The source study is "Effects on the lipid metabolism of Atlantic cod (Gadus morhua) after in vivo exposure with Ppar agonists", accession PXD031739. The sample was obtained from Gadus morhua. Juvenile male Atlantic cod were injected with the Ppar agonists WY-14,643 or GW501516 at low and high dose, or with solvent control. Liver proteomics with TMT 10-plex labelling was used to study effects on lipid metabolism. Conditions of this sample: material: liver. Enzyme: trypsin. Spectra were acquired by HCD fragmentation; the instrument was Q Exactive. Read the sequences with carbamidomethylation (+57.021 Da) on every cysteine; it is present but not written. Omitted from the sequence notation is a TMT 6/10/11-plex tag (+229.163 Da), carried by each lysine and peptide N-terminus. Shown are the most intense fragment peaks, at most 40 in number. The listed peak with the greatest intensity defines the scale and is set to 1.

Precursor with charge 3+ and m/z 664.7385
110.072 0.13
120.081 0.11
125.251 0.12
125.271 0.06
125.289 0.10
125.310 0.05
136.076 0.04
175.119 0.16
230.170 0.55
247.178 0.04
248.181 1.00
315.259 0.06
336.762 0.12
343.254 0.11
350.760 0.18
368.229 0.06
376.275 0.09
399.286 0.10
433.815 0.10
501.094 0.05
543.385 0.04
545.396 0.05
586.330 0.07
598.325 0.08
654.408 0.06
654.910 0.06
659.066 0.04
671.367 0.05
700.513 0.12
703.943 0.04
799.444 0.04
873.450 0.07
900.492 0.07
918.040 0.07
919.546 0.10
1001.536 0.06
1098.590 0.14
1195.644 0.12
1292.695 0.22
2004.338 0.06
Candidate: LKPPPTTNVSNPIR (confidence 0.99)
Mods: only the fixed ones | Bonds covered: 10 of 13 | Protein's organism: Gadus morhua | Order taken from the database: S10-I13
Identified fragments: y1 (175.12); y5 (586.33); y7 (799.44); y8 (900.49); y9 (1001.54); y10 (1098.59); y11 (1195.64); y11++ (598.33); y12 (1292.70); b1 (343.25); b2 (700.51); b2++ (350.76); b3++ (399.29); b8++ (654.41); b9++ (703.94); y3-NH3 (368.23); a1 (315.26); precursor-NH3+++ (659.07); whole tag (230.17); b8++ iso1 (654.91)